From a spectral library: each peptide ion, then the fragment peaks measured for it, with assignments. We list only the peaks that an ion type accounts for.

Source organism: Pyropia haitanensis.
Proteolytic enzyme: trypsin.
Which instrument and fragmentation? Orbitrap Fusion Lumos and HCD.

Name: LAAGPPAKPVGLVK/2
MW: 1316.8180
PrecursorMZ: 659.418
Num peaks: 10
129.102 54 y1-H2O
147.113 40 y1
185.130 44 b2
503.328 100 y10²⁺
531.835 49 y11²⁺
567.367 56 y12²⁺
602.886 49 y13²⁺
612.408 58 y6
908.607 57 y9
1133.724 48 y12
Match probability: 0.99

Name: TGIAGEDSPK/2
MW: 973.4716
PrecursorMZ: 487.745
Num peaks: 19
129.102 11 y1-H2O
130.086 3 y1-NH3
131.081 5 a2
143.118 5 GI-CO internal
147.112 6 y1
157.133 3 IA-CO internal
159.076 13 b2
171.113 4 GI internal
185.129 3 IA internal
226.155 3 y2-H2O
244.166 28 y2
331.198 12 y3
446.226 7 y4
614.278 4 y6-H2O
632.290 43 y6
685.313 5 y7-H2O
703.328 100 y7
816.412 13 y8
873.432 14 y9
Match probability: 0.99

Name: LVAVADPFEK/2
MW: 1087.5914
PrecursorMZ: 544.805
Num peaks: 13
120.080 17 F immonium
129.102 14 y1-H2O
147.112 15 y1
185.165 85 a2
213.160 44 b2
284.198 18 b3
520.281 83 y4
635.310 13 y5
706.340 34 y6
805.417 18 y7
876.451 100 y8
975.506 11 y9
976.506 13 y9 13C
Match probability: 0.99